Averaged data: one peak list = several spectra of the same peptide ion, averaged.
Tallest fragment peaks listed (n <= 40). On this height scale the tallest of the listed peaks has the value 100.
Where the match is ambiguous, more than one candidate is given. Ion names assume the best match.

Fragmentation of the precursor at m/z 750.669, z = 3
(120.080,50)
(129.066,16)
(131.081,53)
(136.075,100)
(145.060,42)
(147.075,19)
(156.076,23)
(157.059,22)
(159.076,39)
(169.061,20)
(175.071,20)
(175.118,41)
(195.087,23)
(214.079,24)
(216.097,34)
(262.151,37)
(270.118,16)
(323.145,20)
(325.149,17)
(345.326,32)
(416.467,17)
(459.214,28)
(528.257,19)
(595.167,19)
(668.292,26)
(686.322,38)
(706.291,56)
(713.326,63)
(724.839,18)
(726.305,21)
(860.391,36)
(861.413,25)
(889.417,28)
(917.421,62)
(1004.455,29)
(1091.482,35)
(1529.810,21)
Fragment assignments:
mz,ion
175.118,y1
262.151,y2
528.257,y4
713.326,y6
860.391,y7
917.421,y8
459.214,y8^2
1004.455,y9
1091.482,y10
145.060,b2
323.145,internal GQH
120.080,imm. F
Interpretation: SGFGQHESGSGKSSGFGQHESR (0.90)
Chemical formula: C92H136N32O35; Protein match: Filaggrin-2 (FLG2, Q5D862)

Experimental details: Source species: Homo sapiens. MS2 fragmentation method: HCD.